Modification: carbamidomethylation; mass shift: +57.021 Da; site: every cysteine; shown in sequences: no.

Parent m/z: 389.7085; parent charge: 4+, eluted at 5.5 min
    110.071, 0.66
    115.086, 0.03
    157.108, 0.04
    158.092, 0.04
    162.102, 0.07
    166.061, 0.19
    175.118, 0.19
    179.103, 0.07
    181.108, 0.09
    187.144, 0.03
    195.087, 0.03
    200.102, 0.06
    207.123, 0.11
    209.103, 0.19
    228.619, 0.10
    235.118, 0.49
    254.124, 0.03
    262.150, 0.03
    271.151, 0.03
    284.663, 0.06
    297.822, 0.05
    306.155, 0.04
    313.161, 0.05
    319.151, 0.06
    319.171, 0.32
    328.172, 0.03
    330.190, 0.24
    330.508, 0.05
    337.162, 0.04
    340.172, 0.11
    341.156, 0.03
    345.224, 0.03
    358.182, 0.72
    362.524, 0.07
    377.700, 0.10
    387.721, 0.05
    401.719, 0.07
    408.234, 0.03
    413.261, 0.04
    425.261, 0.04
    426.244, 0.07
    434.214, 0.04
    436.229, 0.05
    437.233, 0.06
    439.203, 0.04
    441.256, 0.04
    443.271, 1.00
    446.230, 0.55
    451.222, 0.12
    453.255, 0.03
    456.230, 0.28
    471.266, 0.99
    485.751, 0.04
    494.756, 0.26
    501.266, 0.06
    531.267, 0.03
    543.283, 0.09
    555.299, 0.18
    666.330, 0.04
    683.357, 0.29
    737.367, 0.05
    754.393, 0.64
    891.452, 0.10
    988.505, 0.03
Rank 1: RGGSLPPHAQVHGSR
Confidence: confident
Mods: none
Calculated monoisotopic mass: 1554.8128 Da
Explained intensity: 90%
Bonds covered: 12 of 14
Protein match: Basement membrane-specific heparan sulfate proteoglycan core protein (Hspg2, E9PZ16)
Order not fixed by the main ion series: R1-G3
Peaks accounted for: imm. H (110.071); y1-H2O+ (157.108); y1-NH3+ (158.092); y1+ (175.118); int HA-CO (181.108); int HG (195.087); int AQ (200.102); int PH-CO (207.123); int HA (209.103); y4++ (228.619); int PH (235.118); b3-NH3+ (254.124); y2+ (262.150); b3+ (271.151); b6++ (284.663); y8+++ (297.822); int PHA (306.155); y3+ (319.171); a4+ (330.190); int HAQ (337.162); b4-H2O+ (340.172); b4-NH3+ (341.156); b4+ (358.182); y10+++ (362.524); y7++ (377.700); b8++ (401.719); int PHAQ (434.214); int HAQV (436.229); b9++ (437.233); y4-NH3+ (439.203); a5+ (443.271); y8++ (446.230); b5-H2O+ (453.255); y4+ (456.230); b5+ (471.266); y9-H2O++ (485.751); y9++ (494.756); b10++ (501.266); int PPHAQ (531.267); y10++ (543.283); y5+ (555.299); y6-NH3+ (666.330); y6+ (683.357); y7-NH3+ (737.367); y7+ (754.393); y8+ (891.452); y9+ (988.505)

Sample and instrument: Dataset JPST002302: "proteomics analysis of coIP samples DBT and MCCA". Organism of origin: Mus musculus. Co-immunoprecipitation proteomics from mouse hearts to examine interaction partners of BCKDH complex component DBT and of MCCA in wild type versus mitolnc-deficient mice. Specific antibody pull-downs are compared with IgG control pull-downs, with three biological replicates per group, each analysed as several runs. Conditions of this sample: genotype: wild type; treatment: anti-MCCA antibody pull-down. The peptides come from proteins digested with trypsin. Recorded with HCD fragmentation (instrument: Q Exactive).